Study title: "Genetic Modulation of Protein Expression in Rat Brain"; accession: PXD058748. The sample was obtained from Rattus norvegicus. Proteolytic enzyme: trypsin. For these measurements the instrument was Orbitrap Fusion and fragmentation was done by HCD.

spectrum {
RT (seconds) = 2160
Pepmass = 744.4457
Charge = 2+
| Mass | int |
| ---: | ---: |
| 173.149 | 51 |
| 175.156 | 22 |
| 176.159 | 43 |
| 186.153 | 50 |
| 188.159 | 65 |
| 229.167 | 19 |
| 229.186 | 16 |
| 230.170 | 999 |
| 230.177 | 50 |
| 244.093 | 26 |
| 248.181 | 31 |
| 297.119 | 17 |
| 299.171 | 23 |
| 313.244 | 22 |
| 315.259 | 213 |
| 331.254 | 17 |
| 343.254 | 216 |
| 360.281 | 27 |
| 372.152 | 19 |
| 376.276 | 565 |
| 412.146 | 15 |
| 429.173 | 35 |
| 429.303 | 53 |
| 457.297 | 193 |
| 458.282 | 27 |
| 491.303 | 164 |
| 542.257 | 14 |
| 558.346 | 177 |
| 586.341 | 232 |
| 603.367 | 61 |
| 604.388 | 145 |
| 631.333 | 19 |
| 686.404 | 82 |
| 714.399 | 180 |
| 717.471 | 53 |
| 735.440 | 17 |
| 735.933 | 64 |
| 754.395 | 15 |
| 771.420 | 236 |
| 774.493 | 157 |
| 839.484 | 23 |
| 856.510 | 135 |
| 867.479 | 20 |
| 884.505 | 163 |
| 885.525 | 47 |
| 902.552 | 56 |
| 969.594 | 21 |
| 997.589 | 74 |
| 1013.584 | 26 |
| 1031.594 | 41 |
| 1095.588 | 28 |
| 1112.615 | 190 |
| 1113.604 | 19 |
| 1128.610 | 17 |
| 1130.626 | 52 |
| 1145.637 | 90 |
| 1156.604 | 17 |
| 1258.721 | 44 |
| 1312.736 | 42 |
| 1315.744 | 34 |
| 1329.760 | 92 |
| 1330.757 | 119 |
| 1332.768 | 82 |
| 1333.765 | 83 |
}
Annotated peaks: tag ion (230.170), internal NE (244.093), internal QGL (299.171), a1 (315.259), b1 (343.254), internal NEQ (372.152), y1 (376.276), internal NEQG (429.173), a2 (429.303), b2 (457.297), y2 (491.303), a3 (558.346), b3 (586.341), y3 (604.388), a4 (686.404), b4 (714.399), y4 (717.471), precursor-H2O++ (735.440), precursor-NH3++ (735.933), b5-NH3 (754.395), b5 (771.420), y5 (774.493), a6 (856.510), b6-NH3 (867.479), b6 (884.505), y6-NH3 (885.525), y6 (902.552), a7 (969.594), b7 (997.589), y7-H2O (1013.584), y7 (1031.594), b8-NH3 (1095.588), b8 (1112.615), y8-NH3 (1128.610), y8 (1145.637)
Candidate sequences:
- [+229.1629]-LNEQGLLDK[+229.1629] (almost certain, 99%)
Formula: C60[13C]8H116N14[15N]2O20
Mass error: +0.5 ppm
Intensity explained: 80%
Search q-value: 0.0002
Observed mass: 1486.877 Da